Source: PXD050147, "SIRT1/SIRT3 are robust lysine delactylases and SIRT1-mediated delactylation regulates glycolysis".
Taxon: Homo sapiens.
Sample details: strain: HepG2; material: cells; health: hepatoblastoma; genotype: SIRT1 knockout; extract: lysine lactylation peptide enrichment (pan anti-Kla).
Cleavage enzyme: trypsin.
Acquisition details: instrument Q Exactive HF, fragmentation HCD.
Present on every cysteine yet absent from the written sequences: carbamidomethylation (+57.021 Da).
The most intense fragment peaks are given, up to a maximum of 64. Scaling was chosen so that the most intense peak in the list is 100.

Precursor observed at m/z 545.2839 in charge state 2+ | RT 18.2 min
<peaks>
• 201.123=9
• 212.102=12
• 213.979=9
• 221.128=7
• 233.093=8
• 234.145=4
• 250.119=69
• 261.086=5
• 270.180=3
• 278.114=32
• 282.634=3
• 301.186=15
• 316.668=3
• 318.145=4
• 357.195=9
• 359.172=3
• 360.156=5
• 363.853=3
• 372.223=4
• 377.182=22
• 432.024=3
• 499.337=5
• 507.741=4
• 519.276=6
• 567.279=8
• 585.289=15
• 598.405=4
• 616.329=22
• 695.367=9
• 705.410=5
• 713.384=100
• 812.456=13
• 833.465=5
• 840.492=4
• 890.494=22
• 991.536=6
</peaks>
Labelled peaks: y6+ 713.384, a2+ 250.119, b2+ 278.114, y5+ 616.329, b3+ 377.182, y7+ 812.456, y6++ 357.195, y6-H2O+ 695.367, int PPK[+72.0211]GD 567.279, y4+ 519.276, b3-NH3+ 360.156, b2-NH3+ 261.086, b3-H2O+ 359.172
Match: NYVPPK[+72.0211]GDK - 70%; else another sequence or form - 30%
Precursor neutral mass: 1088.553 Da